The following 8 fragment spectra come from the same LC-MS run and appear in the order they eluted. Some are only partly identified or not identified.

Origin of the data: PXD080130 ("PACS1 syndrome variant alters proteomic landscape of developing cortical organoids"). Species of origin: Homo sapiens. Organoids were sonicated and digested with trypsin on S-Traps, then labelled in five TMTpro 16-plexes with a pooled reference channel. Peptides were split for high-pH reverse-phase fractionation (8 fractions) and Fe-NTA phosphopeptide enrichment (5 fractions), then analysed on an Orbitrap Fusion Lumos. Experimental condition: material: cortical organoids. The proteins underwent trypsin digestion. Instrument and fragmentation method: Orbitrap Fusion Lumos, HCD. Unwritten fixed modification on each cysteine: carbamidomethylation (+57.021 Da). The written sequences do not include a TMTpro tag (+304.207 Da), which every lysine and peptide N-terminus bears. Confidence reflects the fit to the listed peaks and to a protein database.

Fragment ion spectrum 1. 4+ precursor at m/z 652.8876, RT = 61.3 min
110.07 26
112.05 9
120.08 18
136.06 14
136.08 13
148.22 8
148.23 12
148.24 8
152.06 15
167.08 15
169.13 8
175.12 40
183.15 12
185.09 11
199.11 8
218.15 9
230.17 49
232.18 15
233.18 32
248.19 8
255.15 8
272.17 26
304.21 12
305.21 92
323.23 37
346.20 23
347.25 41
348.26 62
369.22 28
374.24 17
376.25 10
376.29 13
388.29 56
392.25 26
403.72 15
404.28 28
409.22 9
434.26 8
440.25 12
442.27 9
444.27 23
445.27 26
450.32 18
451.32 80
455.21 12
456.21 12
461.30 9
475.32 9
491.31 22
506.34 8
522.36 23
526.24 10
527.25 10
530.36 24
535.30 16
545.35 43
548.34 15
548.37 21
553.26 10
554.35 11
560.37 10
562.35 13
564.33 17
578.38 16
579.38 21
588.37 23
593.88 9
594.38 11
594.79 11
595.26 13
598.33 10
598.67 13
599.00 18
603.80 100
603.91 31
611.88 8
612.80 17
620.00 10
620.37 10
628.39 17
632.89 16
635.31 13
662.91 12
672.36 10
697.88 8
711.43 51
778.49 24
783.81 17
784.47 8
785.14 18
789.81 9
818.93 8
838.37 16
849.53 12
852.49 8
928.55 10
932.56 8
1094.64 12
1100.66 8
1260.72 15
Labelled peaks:
451.32 y1 +K
506.34 y3^2 +QK
662.91 y6^2 +PTD
442.27 y6^3
711.43 y7^2 +P
404.28 b1 +V
491.31 b2 +S
588.37 b3 +P
545.35 b5-98^2
593.88 b6-98^2
376.29 a1
560.37 a3
628.39 prec-98^4
305.21 tag ion
594.38 b6-98^2+i
Possible identities:
  VSPKS(+79.97)PPTDQKK [probable, 95%]
  VSPKS(+79.97)PPTDKQK [unlikely, 5%]
These differ by one swap of neighbours.
Cleavages seen: 7 of 11 | Species: Homo sapiens

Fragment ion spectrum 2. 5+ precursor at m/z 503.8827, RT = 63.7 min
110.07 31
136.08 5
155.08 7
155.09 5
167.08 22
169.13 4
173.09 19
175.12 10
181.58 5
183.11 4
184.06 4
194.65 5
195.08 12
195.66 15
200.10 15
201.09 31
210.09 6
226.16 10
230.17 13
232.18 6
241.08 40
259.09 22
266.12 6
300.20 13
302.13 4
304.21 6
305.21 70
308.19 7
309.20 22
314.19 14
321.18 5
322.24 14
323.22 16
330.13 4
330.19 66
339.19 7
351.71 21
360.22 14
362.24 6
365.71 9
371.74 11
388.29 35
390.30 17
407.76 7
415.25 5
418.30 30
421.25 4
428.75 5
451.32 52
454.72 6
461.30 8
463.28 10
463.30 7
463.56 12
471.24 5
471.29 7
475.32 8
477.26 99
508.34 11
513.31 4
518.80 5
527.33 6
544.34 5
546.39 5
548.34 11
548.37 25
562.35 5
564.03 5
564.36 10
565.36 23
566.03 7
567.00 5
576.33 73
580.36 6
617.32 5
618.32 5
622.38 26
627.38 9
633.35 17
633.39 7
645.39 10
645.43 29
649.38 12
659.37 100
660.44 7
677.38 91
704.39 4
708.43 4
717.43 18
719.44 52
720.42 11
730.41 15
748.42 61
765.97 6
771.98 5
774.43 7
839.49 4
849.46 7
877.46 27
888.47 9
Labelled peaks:
451.32 y1 +K
226.16 y1^2
508.34 y2 +G
565.36 y3 +G
622.38 y4 +G
719.44 y5 +P
360.22 y5^2
418.30 b1 +I
475.32 b2 +G
562.35 b3 +S
548.34 y3-17
351.71 y5-17^2
544.34 b3-18
645.39 b4-98
774.43 b5-98
888.47 b6-98
717.43 b8-98^2
390.30 a1
660.44 NLK internal
110.07 immonium H
305.21 tag ion
Possible identities:
  IGST(+79.97)ENLKHQPGGGK [likely, 75%]
  IGS(+79.97)TENLKHQPGGGK [unlikely, 20%]
Same sequence; the site is what is uncertain.
Species: Homo sapiens

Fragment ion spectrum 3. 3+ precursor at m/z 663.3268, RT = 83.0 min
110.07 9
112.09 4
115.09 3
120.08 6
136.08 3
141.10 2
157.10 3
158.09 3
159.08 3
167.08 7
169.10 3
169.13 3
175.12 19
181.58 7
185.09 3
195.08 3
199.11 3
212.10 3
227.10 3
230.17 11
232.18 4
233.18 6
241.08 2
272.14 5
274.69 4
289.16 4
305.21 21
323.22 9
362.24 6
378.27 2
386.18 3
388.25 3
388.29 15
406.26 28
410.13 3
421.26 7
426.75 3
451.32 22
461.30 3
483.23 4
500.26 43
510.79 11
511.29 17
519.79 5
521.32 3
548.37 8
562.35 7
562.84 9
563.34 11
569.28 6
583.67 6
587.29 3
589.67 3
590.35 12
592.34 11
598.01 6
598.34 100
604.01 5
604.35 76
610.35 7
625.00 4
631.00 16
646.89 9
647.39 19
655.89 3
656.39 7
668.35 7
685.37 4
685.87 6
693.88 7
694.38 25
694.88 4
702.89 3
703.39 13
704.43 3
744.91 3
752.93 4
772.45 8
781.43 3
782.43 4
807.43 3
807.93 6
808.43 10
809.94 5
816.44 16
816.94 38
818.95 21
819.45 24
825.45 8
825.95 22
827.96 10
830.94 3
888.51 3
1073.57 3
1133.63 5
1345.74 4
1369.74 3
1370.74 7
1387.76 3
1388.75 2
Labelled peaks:
175.12 y1 +R
289.16 y2 +N
500.26 y4 +PN
406.26 b1 +T
590.35 b3 +PS
158.09 y1-17
272.14 y2-17
386.18 y3-17
483.23 y4-17
569.28 y5-98
668.35 y6-98
510.79 y9-98^2
772.45 b5-98
562.84 b8-98^2
378.27 a1
562.35 a3
112.09 immonium R-17
305.21 tag ion
563.34 b8-98^2+i
Possible identities:
  TPSIS(+79.97)PVRVS(+79.97)PNNR [confident, 98%]
Cleavages seen: 5 of 13 | Species: Homo sapiens

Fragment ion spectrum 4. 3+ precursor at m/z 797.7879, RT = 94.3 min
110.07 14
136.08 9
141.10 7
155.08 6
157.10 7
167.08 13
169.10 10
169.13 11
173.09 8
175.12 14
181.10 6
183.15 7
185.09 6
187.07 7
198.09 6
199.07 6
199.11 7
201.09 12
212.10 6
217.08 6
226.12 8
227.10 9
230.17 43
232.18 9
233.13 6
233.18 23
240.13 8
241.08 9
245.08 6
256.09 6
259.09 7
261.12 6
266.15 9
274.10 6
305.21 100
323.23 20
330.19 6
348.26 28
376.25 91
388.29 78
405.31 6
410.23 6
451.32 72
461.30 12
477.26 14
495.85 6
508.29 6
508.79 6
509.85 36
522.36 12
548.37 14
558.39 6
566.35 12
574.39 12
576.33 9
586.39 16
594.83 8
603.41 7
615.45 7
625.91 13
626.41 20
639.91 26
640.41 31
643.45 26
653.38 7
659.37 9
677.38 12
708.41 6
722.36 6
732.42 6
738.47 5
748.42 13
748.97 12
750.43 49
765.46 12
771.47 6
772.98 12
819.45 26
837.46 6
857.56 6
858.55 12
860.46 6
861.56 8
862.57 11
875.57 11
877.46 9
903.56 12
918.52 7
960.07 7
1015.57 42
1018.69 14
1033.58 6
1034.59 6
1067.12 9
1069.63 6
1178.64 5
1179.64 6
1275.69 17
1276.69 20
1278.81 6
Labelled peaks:
451.32 y1 +K
566.35 y2 +D
653.38 y3 +S
750.43 y4 +P
376.25 b1 +A
586.39 b3 +PL
1018.69 b4 +K
509.85 b4^2
1278.81 b6 +PY
639.91 b6^2
732.42 y4-18
819.45 y5-98
410.23 y5-98^2
918.52 y6-98
1015.57 y7-98
508.29 y7-98^2
1178.64 y8-98
1275.69 y9-98
348.26 a1
558.39 a3
643.45 PLK internal
903.56 PLKPY internal
136.08 immonium Y
305.21 tag ion
508.79 y7-98^2+i
640.41 b6^2+i
1179.64 y8-98+i
1276.69 y9-98+i
Possible identities:
  APLKPYPVS(+79.97)PSDK [confident, 99%]
Cleavages seen: 8 of 12 | Species: Homo sapiens

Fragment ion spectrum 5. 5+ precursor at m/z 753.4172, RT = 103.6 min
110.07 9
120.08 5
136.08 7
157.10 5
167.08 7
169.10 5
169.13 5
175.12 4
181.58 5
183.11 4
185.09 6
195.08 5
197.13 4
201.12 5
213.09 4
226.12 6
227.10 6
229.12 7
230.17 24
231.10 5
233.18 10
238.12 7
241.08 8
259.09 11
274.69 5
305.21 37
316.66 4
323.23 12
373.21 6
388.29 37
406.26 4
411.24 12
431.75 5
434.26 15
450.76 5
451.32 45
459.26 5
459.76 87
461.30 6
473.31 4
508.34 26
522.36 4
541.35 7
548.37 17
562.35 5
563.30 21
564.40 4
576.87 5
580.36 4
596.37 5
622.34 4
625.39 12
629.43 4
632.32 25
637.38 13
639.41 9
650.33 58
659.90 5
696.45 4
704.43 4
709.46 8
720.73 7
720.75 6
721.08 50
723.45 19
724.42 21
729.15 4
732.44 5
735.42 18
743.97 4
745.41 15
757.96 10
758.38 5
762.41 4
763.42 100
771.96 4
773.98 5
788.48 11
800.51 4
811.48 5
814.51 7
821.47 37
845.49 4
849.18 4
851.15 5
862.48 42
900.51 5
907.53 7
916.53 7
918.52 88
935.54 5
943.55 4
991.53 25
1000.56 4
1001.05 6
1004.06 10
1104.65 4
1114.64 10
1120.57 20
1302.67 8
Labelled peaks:
451.32 y1 +K
508.34 y2 +G
637.38 y3 +E
724.42 y4 +S
821.47 y5 +P
411.24 y5^2
918.52 y6 +P
459.76 y6^2
1114.64 y8 +PV
773.98 y9^2 +K
732.44 y12^3 +SEK
788.48 y14^3 +PA
434.26 b1 +E
563.30 b2 +E
650.33 b3 +S
763.42 b4 +L
862.48 b5 +V
991.53 b6 +E
1120.57 b7 +E
900.51 y6-18
450.76 y6-18^2
1000.56 y7-17
632.32 b3-18
745.41 b4-18
1302.67 b9-98
406.26 a1
622.34 a3
735.42 a4
157.10 PS-28 internal
167.08 PS-18 internal
169.10 PA internal
169.13 PV-28 internal
183.11 SL-18 internal
185.09 PS internal
197.13 PV internal
201.12 SL internal
229.12 VE internal
231.10 EE-28 internal
241.08 EE-18 internal
259.09 EE internal
562.35 EK internal
629.43 KPV internal
305.21 tag ion
Possible identities:
  EESLVEELS(+79.97)PASEKKPVPPSEGK [probable, 85%]
  EESLVEELSPAS(+79.97)EKKPVPPSEGK [unlikely, 10%]
Same sequence; the site is what is uncertain.
Cleavages seen: 17 of 22 | Species: Homo sapiens

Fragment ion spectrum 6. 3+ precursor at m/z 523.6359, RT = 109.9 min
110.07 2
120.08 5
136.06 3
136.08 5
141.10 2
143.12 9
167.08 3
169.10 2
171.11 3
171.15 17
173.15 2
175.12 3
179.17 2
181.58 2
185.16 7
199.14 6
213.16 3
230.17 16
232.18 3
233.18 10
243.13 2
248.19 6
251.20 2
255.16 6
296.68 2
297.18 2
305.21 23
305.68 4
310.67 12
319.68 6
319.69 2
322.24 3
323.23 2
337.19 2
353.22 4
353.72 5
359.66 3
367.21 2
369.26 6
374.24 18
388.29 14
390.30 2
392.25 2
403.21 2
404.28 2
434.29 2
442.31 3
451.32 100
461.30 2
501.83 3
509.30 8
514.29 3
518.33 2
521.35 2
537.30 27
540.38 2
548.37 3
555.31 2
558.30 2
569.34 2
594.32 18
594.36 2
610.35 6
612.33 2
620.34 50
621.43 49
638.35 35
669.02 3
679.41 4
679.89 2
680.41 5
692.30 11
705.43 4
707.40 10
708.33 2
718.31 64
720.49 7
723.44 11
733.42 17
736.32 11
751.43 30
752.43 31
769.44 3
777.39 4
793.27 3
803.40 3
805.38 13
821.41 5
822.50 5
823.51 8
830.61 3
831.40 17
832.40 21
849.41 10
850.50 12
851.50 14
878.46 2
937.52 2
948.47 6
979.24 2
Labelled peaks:
451.32 y1 +K
621.43 y3 +VA
720.49 y4 +V
736.32 b3 +S(+79.97)YT
849.41 b4 +L
948.47 b5 +V
434.29 y1-17
537.30 b2-98
638.35 b3-98
718.31 b3-18
751.43 b4-98
831.40 b4-18
850.50 b5-98
708.33 a3
821.41 a4
143.12 VA-28 internal
171.11 VA internal
171.15 VV-28 internal
185.16 LV-28 internal
199.14 VV internal
213.16 LV internal
136.08 immonium Y
305.21 tag ion
Possible identities:
  S(+79.97)YTLVVAK [likely, 80%]
  SYT(+79.97)LVVAK [unlikely, 15%]
Same sequence; the site is what is uncertain.
Species: Homo sapiens

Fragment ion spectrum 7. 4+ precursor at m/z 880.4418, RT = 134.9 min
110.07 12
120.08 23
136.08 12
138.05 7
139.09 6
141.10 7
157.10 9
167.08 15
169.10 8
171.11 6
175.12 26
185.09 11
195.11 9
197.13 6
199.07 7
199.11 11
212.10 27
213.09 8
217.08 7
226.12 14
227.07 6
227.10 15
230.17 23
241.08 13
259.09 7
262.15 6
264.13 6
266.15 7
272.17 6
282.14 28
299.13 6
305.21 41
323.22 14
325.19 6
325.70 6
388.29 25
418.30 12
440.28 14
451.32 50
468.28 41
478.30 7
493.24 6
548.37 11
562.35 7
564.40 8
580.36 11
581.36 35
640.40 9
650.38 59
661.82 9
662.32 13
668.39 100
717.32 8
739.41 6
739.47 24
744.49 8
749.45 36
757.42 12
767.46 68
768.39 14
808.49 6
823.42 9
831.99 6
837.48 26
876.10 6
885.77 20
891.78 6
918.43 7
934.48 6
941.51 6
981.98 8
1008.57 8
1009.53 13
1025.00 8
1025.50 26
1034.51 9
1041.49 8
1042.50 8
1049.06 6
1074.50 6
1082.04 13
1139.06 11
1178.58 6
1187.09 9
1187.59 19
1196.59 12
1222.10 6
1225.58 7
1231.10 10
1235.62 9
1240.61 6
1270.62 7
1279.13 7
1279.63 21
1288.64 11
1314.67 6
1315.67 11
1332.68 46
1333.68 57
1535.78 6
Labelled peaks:
175.12 y1 +R
262.15 y2 +S
837.48 y7
1009.53 y9 +GD
1235.62 y11 +PE
1332.68 y12 +P
468.28 b1 +Y
581.36 b2 +L
668.39 b3 +S
767.46 b4 +V
1314.67 y12-18
1025.00 y19-98^2
1187.09 y22-98^2
1279.13 y24-98^2
650.38 b3-18
749.45 b4-18
440.28 a1
640.40 a3
739.47 a4
264.13 PPS-18 internal
282.14 PPS internal
299.13 SPN internal
325.19 PNI internal
493.24 PPSPN internal
120.08 immonium F
136.08 immonium Y
305.21 tag ion
1187.59 y22-98^2+i
1333.68 y12+i
Possible identities:
  YLSVPPSPNISTSESRS(+79.97)PPEGDTTLFLSR [possible, 45%]
  YLSVPPS(+79.97)PNISTSESRSPPEGDTTLFLSR [unlikely, 10%]
  YLSVPPSPNIS(+79.97)TSESRSPPEGDTTLFLSR [unlikely, 10%]
  YLSVPPSPNISTSES(+79.97)RSPPEGDTTLFLSR [unlikely, 10%]
  something else [unlikely, 25%]
Same sequence; the site is what is uncertain.

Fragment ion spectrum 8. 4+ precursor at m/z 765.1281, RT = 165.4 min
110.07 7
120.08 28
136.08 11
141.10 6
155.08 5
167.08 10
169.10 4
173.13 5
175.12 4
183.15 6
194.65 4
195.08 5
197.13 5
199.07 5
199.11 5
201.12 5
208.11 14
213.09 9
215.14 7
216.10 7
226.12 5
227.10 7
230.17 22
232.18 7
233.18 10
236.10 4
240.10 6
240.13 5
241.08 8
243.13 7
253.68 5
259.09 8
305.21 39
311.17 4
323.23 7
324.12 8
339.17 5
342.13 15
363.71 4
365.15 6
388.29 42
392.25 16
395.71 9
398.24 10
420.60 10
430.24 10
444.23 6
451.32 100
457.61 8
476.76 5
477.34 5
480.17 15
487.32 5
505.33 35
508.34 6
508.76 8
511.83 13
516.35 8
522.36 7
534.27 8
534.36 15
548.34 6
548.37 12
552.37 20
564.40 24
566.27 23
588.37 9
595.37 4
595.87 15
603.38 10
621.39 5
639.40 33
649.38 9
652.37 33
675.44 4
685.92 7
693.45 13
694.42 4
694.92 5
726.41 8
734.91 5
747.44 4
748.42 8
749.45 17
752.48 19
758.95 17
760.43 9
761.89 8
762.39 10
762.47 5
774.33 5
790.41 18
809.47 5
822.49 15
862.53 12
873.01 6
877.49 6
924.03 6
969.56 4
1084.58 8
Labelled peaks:
451.32 y1 +K
564.40 y2 +L
693.45 y3 +E
822.49 y4 +E
969.56 y5 +F
1084.58 y6 +D
758.95 y7^2 +K
809.47 y8^2 +T
392.25 b1 +S
505.33 b2 +L
652.37 b3 +M(+15.99)
675.44 y3-18
487.32 b2-18
588.37 b3-64
477.34 a2
324.12 PED-18 internal
342.13 PED internal
649.38 TKD internal
762.47 DLTK internal
120.08 immonium F
305.21 tag ion
Possible identities:
  SLM(+15.99)S(+79.97)S(+79.97)PEDLTKDFEELK [probable, 90%]
  SLM(+15.99)SS(+79.97)PEDLT(+79.97)KDFEELK [unlikely, 5%]
Same sequence; the site is what is uncertain.
Cleavages seen: 11 of 16 | Species: Homo sapiens